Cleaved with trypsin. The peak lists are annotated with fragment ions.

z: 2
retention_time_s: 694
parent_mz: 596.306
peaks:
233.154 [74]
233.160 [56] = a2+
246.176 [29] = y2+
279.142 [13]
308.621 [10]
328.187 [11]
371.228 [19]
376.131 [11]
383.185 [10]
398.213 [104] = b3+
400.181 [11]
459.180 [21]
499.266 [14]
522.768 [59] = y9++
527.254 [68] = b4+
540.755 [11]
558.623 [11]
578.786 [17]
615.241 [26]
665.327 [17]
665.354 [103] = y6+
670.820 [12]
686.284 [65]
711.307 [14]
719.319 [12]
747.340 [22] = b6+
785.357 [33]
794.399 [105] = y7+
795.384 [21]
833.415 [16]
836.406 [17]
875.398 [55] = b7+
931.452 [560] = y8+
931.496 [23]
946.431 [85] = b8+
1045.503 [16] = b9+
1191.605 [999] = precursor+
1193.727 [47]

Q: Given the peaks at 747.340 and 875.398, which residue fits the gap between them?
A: Difference 128.058, in line with glutamine (Q) (residue mass 128.059).

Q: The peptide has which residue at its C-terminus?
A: K (lysine).

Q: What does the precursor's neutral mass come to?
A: First m/z − 1.00728, then × 2: 1190.597 Da.

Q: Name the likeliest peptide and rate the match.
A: FIHEGYQAVK
How sure: near certain, 99%

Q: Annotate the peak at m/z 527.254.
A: Peak at m/z 527.254, assigned b4+: the first 4 residues (FIHE), charge 1+.